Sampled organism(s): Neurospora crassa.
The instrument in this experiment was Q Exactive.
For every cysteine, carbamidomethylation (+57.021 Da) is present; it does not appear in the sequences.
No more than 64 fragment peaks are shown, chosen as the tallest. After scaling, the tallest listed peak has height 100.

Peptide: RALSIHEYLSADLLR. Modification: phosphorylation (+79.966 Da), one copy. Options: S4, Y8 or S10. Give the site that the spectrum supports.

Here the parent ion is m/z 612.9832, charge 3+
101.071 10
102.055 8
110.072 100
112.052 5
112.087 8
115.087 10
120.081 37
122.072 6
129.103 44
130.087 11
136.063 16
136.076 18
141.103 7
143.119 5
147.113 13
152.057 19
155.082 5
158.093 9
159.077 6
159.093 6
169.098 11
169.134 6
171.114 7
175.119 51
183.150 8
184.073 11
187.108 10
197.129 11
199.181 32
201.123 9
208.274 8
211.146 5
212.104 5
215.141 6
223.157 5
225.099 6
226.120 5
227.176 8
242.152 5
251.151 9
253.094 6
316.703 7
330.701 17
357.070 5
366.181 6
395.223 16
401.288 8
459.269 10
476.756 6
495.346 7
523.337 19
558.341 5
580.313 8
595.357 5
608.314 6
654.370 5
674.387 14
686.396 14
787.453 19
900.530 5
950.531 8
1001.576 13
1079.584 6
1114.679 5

The peptide is RALS(ph)IHEYLSADLLR, with the modification on S4. Compatible with y8 at 950.531 and y9 at 1079.584: S4. Not compatible: Y8. The ions y6 at 674.387, y7 at 787.453 and y8 at 950.531 fit S4 and not S10.

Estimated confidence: 99%
Peak annotations:
m/z 175.119: y1
m/z 401.288: y3
m/z 674.387: y6
m/z 787.453: y7
m/z 950.531: y8
m/z 1079.584: y9
m/z 171.114: b3²⁺
m/z 158.093: y1-NH3
m/z 523.337: b5-H3PO4
m/z 330.701: b6-H3PO4²⁺
m/z 395.223: b7-H3PO4²⁺
m/z 476.756: b8-H3PO4²⁺
m/z 580.313: parent-H3PO4³⁺
m/z 102.055: imm E
m/z 110.072: imm H
m/z 112.087: imm R-NH3
m/z 136.076: imm Y